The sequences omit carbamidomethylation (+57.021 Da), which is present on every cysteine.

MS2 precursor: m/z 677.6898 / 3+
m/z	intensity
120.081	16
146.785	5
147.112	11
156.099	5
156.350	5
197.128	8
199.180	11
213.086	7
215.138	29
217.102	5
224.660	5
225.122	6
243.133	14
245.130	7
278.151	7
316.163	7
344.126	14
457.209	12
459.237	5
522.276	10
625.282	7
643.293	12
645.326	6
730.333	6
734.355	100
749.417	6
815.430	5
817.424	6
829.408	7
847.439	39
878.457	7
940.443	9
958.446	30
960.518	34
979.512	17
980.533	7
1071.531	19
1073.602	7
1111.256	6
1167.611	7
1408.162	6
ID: EIVGDEPFALLLPDMIMK (almost certain, 99%)
Chemical formula: C93H151N19O27S2 | Calculated monoisotopic mass: 2030.0468 Da | Error: +0.4 ppm | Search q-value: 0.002 | Measured neutral mass: 2030.048 Da | Order taken from the database: E1-I2, V3-E6, P7-A9, P13-D14, M15-I16
Annotated peaks: {"120.081": "immonium F", "147.112": "y1", "213.086": "internal PD", "215.138": "a2", "225.122": "b2-H2O", "243.133": "b2", "245.130": "internal PF", "278.151": "y2", "316.163": "internal PFA", "344.126": "internal PDM", "457.209": "internal LPDM", "522.276": "y4", "625.282": "b6-H2O", "643.293": "b6", "734.355": "y6", "847.439": "y7", "940.443": "b9-H2O", "958.446": "b9", "960.518": "y8", "1071.531": "b10", "1073.602": "y9"}

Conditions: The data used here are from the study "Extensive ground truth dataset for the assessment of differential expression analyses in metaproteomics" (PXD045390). The peptides result from digestion with trypsin. Measured on Orbitrap Exploris 480 (HCD).